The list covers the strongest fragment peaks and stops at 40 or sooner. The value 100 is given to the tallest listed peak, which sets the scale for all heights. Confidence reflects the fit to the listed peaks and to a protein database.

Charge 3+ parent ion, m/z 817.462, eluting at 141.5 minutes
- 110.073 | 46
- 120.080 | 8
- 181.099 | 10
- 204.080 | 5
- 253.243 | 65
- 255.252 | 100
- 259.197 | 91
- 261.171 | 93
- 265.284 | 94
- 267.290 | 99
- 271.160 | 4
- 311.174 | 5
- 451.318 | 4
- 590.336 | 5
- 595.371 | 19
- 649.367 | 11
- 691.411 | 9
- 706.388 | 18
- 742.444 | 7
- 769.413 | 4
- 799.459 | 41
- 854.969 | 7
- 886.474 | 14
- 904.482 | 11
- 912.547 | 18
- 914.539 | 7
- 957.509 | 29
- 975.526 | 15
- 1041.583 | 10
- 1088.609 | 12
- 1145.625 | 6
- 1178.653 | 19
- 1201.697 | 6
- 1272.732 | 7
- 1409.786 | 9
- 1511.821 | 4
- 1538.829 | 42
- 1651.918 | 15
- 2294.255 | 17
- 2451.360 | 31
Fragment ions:
- 261.171: y2-NH3^2
- 110.073: immonium H
- 1538.829: b12
- 799.459: y5
- 957.509: b7-H2O
- 1178.653: y8
- 595.371: y3
- 912.547: y6
- 706.388: b4
- 975.526: b7
- 1651.918: b13
- 886.474: b6-H2O
- 1088.609: b8
- 649.367: b3
- 904.482: b6
- 1041.583: y7
- 1409.786: b11
- 120.080: immonium F
- 1272.732: b10
- 854.969: b14^2
- 742.444: y4
- 1201.697: b9
- 451.318: y1
Proposed sequence: [TMTpro]-IC[Carbamidomethyl]AGPTALLAHEIGFGSK[TMTpro]
Confidence in the match: high
Alternatives: none
Cleavages seen: 13 of 17 | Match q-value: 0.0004 | Organism: Cricetulus griseus | Precursor neutral mass: 2449.364 Da | Specificity: one end was not made by the enzyme | Residues whose order the peaks leave open: I1-A3, P5-T6, G16-S17

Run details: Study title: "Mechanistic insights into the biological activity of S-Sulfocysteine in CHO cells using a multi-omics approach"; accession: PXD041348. The material is from Cricetulus griseus. Experimental condition: run type: fraction series; strain: CHO-K1 GS; material: cells; extract: tryptic peptides, high pH reversed-phase fraction; fraction: fraction 4. The peptides result from digestion with trypsin. Note that the instrument was timsTOF Pro.